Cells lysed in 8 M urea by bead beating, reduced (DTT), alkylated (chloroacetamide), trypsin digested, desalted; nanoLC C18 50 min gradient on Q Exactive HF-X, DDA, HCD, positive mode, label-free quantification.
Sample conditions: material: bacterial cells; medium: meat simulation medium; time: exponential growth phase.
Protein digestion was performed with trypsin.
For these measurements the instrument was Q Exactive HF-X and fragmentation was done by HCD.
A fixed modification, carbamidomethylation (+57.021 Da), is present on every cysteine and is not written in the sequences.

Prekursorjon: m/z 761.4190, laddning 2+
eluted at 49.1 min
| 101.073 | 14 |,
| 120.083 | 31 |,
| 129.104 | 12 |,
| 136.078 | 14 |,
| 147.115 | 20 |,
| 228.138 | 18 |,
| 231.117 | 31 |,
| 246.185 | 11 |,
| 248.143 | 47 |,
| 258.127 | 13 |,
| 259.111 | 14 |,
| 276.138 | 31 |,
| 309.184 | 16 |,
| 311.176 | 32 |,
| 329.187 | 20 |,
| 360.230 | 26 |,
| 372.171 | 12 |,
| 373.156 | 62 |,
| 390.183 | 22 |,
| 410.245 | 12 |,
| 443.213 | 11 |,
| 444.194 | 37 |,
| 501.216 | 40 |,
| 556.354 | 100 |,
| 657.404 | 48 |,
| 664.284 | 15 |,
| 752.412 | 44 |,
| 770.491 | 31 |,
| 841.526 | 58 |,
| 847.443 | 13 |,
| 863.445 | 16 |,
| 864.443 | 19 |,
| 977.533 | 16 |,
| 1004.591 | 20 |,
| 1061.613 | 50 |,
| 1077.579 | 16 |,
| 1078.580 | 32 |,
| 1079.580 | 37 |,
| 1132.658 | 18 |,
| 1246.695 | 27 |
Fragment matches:
y1: 147.115
y2: 246.185
y3: 360.230
y5: 556.354
y6: 657.404
y7: 770.491
y8: 841.526
y9: 1004.591
y10: 1061.613
y11: 1132.658
y12: 1246.695
b2: 276.138
b3: 390.183
y1-18: 129.104
b2-18: 258.127
b2-17: 259.111
b3-18: 372.171
b3-17: 373.156
b4-18: 443.213
b4-17: 444.194
b5-17: 501.216
b6-17: 664.284
a1: 101.073
a2: 248.143
parent-18^2: 752.412
internal-PVN: 311.176
internal-PVNV: 410.245
Imm-F: 120.083
Imm-Y: 136.078
Possible peptides:
1. QFNAGYALTPVNVK, probability 0.99
Modified residues: none
Theoretical neutral mass: 1520.7987 Da
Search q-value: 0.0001
Stretches of unproven order: Q1-F2, P10-V11